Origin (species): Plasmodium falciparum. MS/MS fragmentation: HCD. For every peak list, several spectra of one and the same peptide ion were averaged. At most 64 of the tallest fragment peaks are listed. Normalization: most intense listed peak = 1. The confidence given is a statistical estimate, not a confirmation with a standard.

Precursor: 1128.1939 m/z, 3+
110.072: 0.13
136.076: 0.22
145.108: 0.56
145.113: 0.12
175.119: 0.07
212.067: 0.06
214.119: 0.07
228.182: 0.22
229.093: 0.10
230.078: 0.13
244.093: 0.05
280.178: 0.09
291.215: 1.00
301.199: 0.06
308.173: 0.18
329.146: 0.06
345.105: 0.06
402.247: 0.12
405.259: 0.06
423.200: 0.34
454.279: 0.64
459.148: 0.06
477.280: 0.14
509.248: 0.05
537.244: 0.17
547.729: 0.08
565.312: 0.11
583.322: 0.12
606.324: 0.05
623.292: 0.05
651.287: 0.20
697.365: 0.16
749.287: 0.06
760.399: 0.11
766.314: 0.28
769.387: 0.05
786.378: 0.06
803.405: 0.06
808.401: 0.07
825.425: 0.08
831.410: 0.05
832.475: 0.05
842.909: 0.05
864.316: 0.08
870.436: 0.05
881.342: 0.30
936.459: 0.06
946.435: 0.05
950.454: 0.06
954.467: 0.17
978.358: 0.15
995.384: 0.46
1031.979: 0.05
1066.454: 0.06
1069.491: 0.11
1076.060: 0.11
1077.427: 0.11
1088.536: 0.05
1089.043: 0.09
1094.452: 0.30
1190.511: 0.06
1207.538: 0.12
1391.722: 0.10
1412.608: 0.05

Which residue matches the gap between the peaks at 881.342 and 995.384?
The separation is 114.042, consistent with asparagine (N) at residue mass 114.043.

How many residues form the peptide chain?
Peptide length = 24 residues.

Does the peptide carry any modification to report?
Yes. To report: an iTRAQ 4-plex tag on the N-terminus, an iTRAQ 4-plex tag on K14 and an iTRAQ 4-plex tag on K24.

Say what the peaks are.
y1+ +K(itraq4) 291.22
y2+ +Y 454.28
y3+ +E 583.32
y4+ +N 697.37
y5+ +Q 825.43
y6+ +E 954.47
y7+ +D 1069.49
y10+ +NND 1412.61
y11++ +K(itraq4) 842.91
y13++ +TN 950.45
y14++ +Y 1031.98
b1+ +(itraq4)-Y 308.17
b2+ +D 423.20
b3+ +N 537.24
b4+ +N 651.29
b5+ +D 766.31
b6+ +D 881.34
b7+ +N 995.38
b8+ +V 1094.45
b9+ +L 1207.54
y3-H2O+ 565.31
y5-NH3+ 808.40
y6-H2O+ 936.46
b5-NH3+ 749.29
b6-NH3+ 864.32
b7-NH3+ 978.36
b8-NH3+ 1077.43
b9-NH3+ 1190.51
a1+ 280.18
a3+ 509.25
a4+ 623.29
a8+ 1066.45
internal NV 214.12
internal NN 229.09
internal DN 230.08
internal NE 244.09
internal DNV 329.15
internal NDD 345.11
internal DNND 459.15
Y immonium 136.08
intact tag 145.11

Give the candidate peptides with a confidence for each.
(itraq4)-YDNNDDNVLLYTNK(itraq4)NNDDEQNEYK(itraq4) (prob. 99%)

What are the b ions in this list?
b1, b2, b3, b4, b5, b6, b7, b8 and b9.